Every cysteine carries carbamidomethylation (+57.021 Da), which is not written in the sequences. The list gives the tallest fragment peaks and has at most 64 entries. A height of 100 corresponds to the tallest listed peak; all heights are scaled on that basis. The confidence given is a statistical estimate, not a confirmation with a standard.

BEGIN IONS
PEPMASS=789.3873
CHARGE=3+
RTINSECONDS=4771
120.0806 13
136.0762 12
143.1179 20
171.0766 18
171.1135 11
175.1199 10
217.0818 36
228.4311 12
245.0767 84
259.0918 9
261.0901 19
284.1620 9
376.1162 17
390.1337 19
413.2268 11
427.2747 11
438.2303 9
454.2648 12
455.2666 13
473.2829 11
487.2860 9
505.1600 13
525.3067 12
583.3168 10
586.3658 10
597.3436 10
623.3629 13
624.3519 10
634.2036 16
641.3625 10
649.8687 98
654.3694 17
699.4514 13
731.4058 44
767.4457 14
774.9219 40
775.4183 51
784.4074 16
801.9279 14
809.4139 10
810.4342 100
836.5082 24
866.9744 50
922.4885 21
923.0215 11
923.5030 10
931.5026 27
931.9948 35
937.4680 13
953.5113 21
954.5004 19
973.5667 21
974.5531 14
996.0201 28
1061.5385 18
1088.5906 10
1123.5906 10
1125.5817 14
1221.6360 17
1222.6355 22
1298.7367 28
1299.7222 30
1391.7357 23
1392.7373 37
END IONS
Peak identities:
175.1199 → y1
473.2829 → y4
586.3658 → y5
699.4514 → y6
836.5082 → y7
973.5667 → y8
487.2860 → y8^2
1088.5906 → y9
1298.7367 → y11
649.8687 → y11^2
731.4058 → y12^2
774.9219 → y13^2
810.4342 → y14^2
866.9744 → y15^2
931.5026 → y16^2
996.0201 → y17^2
1061.5385 → y18^2
245.0767 → b2
376.1162 → b3
505.1600 → b4
634.2036 → b5
641.3625 → y11-17^2
801.9279 → y14-17^2
922.4885 → y16-18^2
217.0818 → a2
143.1179 → int(LG-28)
171.1135 → int(LG)
259.0918 → int(EE)
261.0901 → int(EM)
390.1337 → int(EME)
136.0762 → imm(Y)
775.4183 → y13^2 13C
Assignment: DEMEELASYPLDHHLIQLGR
Confidence: 0.99
Alternatives: nothing close
Mods: none | Formula: C103H160N28O34S | Monoisotopic mass: 2365.1372 Da | Intensity explained: 64% | Bond coverage: 15 of 19 | From protein: Collagen alpha-5(VI) chain (Col6a5, A0A0G2JTX7) | Position in protein: 2148-2167

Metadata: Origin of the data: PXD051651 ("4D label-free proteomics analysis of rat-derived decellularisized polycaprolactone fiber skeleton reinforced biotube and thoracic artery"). This one is from Rattus norvegicus. Conditions of this sample: material: decellularized polycaprolactone fiber reinforced biotube. Enzyme: trypsin. Acquired on Orbitrap Fusion with HCD.